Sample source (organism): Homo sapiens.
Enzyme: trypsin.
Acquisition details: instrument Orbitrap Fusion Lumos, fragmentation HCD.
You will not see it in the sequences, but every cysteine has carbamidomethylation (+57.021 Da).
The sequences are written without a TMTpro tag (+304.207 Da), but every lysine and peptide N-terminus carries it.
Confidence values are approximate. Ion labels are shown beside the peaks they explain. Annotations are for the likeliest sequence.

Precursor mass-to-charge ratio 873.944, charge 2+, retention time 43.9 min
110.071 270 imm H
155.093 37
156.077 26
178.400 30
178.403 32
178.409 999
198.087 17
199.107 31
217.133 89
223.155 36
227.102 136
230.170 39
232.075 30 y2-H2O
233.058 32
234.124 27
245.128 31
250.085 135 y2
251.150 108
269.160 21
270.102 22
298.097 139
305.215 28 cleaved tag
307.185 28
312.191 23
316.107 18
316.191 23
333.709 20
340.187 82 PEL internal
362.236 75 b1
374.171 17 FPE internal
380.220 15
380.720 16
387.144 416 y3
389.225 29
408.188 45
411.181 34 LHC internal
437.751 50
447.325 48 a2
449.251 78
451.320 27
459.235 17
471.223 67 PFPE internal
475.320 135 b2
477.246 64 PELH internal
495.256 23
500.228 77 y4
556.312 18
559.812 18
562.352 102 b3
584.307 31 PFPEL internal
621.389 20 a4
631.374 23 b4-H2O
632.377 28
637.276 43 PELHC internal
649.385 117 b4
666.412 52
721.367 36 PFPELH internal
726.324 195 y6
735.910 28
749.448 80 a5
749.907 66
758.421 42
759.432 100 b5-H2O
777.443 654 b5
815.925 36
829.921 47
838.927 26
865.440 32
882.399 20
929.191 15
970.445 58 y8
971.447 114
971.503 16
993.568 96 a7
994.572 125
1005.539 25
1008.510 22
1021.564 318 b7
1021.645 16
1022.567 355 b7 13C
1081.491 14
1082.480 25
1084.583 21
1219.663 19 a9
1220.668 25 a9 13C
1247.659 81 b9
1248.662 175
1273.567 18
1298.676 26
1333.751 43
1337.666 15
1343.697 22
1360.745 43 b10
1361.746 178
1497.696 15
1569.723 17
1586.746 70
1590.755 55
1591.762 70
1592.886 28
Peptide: GISSQPFPELHCA, very high
Modifications: only the fixed ones
Monoisotopic mass: 1745.8731 Da
Intensity explained: 51%
Bond coverage: 9 of 12
Species: Homo sapiens